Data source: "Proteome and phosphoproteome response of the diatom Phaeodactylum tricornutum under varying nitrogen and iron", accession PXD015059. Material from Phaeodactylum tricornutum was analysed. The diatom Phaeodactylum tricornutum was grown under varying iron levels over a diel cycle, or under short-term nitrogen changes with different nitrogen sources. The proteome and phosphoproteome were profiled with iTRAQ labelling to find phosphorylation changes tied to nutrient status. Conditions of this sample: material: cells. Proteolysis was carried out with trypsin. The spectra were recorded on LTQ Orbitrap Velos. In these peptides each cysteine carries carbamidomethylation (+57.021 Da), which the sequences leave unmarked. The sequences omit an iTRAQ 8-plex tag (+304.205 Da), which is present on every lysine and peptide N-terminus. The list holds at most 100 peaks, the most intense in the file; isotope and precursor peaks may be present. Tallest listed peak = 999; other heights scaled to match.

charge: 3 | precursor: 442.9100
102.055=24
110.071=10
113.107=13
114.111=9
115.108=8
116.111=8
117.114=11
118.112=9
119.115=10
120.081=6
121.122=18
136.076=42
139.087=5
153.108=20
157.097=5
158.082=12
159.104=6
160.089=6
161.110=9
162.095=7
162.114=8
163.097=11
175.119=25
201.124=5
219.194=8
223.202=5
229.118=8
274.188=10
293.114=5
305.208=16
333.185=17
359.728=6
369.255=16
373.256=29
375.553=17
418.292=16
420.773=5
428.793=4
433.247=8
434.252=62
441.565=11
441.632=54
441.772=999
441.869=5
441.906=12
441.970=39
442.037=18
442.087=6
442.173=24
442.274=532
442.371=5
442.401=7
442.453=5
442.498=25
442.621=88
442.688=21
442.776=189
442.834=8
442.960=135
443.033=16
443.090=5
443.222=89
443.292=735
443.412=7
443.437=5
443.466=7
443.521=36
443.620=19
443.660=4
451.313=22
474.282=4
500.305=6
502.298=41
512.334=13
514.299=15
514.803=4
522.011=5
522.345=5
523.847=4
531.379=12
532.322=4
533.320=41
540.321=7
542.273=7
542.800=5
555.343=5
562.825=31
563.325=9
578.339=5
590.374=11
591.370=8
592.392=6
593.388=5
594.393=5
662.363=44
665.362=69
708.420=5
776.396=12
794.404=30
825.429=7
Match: EVEYEVVR (near certain)
PTMs: only the fixed ones
Molecular formula: C52[13C]7H95N14[15N]O19
Precursor mass error: -3.9 ppm
Explained intensity: 14%
Cleavages seen: 7 of 7
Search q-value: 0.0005
Species: Phaeodactylum tricornutum
Precursor neutral mass: 1325.708 Da
Residues whose order the peaks leave open: none
Ions assigned: 102.055 (Imm-E), 113.107 (reporter ion), 114.111 (reporter ion), 115.108 (reporter ion), 116.111 (reporter ion), 117.114 (reporter ion), 118.112 (reporter ion), 119.115 (reporter ion), 121.122 (reporter ion), 136.076 (Imm-Y), 175.119 (y1), 201.124 (internal VE-CO), 229.118 (internal VE), 274.188 (y2), 293.114 (internal EY), 333.185 (y5^2), 373.256 (y3), 434.252 (b1), 502.298 (y4), 533.320 (b2), 662.363 (b3), 665.362 (y5), 776.396 (y6-H2O), 794.404 (y6), 825.429 (b4)